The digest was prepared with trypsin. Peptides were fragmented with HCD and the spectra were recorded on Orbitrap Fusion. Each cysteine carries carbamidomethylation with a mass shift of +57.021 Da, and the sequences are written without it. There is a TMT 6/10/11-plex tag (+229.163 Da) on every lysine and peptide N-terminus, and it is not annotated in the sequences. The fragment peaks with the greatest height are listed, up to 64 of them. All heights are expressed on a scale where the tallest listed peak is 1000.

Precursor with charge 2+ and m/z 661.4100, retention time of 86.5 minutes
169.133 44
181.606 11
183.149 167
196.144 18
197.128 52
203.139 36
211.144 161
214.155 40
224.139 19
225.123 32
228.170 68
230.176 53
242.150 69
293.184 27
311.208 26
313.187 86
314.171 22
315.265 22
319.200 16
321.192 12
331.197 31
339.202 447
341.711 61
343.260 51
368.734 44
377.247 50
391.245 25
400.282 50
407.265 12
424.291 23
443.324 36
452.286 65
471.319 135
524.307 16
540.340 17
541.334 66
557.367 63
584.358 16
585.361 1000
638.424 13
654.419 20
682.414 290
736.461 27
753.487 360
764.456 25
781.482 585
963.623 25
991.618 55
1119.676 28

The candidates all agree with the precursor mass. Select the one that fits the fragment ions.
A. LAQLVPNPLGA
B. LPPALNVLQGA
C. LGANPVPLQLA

C
Matched b and y ion counts: 1 for A, 1 for B and 11 for C.

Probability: 99%
Fragment matches:
169.133 internal PV-CO
183.149 internal PL-CO
197.128 internal PV
203.139 y2
211.144 internal PL
214.155 internal LQ-CO
242.150 internal LQ
313.187 y3-H2O
314.171 y3-NH3
315.265 a1
331.197 y3
339.202 internal PLQ
343.260 b1
400.282 b2
407.265 internal PVPL
443.324 a3
452.286 internal PLQL
471.319 b3
524.307 y5-NH3
541.334 y5
557.367 a4
585.361 b4
654.419 a5
682.414 b5
753.487 a6
764.456 b6-NH3
781.482 b6
963.623 a8
991.618 b8
1119.676 b9